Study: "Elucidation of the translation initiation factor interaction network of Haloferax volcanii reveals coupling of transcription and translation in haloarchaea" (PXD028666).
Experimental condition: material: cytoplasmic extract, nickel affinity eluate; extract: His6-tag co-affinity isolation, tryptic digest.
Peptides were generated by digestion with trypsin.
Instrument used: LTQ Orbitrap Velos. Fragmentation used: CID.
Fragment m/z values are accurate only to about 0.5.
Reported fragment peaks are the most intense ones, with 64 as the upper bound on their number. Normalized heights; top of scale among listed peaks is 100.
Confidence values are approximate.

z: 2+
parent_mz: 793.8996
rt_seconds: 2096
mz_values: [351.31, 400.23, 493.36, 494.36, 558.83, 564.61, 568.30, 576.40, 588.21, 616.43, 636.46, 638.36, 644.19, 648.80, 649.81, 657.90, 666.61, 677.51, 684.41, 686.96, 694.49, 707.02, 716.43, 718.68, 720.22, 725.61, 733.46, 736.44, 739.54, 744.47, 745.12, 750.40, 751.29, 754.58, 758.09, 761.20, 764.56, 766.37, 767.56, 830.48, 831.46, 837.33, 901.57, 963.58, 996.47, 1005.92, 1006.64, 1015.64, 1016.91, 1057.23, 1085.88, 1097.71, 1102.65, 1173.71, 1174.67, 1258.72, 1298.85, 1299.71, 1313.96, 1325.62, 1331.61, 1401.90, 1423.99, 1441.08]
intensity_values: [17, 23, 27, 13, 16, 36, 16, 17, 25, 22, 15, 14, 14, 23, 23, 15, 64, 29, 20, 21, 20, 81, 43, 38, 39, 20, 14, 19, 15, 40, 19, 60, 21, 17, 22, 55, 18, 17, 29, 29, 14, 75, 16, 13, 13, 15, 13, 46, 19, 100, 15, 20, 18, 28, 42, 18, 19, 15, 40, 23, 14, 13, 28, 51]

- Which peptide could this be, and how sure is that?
  VGVGTASNAHEAGFAAK
Probability: 99%

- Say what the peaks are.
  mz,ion
493.36,y5+
564.61,y6+
666.61,y14++
739.54,b9-H2O+
744.47,y16++
830.48,y8+
831.46,y8+ M+1
901.57,y9+
1006.64,b11-NH3+
1015.64,y10+
1102.65,y11+
1173.71,y12+
1298.85,b14+
1299.71,b14+ M+1
1331.61,y14+

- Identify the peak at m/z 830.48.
  The peak at m/z 830.48 comes from y8+, that is, the last 8 residues (HEAGFAAK), charge 1+.

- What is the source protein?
  GTP cyclohydrolase III (gch3, A0A558GCS9), residues 220 to 236.

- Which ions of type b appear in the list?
  b14.

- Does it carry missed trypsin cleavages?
  Count: 0.